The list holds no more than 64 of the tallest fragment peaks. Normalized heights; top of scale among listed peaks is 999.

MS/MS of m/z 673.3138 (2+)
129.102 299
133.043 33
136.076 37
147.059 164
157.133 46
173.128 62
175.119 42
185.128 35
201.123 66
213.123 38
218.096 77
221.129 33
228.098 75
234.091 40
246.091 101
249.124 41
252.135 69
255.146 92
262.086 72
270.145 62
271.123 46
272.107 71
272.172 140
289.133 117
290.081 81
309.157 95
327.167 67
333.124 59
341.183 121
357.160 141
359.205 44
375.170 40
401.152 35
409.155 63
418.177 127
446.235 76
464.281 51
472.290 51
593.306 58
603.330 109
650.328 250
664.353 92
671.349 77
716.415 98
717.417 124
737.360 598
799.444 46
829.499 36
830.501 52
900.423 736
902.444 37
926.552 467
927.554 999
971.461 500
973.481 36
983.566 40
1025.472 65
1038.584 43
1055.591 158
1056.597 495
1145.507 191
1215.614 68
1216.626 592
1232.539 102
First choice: LSC[+71.0371]AYSGFSSPR
Chance of being right: 90%
Calculated mass: 1344.6132 Da
Mass error: -0.1 ppm
Cleavages seen: 11 of 11
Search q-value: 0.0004
From protein: Junctional adhesion molecule A (F11R, Q9Y624)
Organism: Homo sapiens
Neutral mass: 1344.613 Da
Peak annotations: imm Y at 136.08 | a2 at 173.13 | y1 at 175.12 | b2 at 201.12 | y2-NH3 at 255.15 | y2 at 272.17 | int SC[+71.0371]A at 333.12 | b3-H2O at 357.16 | y3 at 359.21 | b3 at 375.17 | int C[+71.0371]AY at 409.16 | y4 at 446.24 | y5 at 593.31 | y6 at 650.33 | y7 at 737.36 | y8 at 900.42 | y9 at 971.46 | y10 at 1145.51 | y11 at 1232.54

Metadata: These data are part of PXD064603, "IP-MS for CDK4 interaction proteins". Origin (species): Homo sapiens. Protease for the digest: trypsin. The fragmentation method was HCD, and the measurements were made on Orbitrap Fusion Lumos.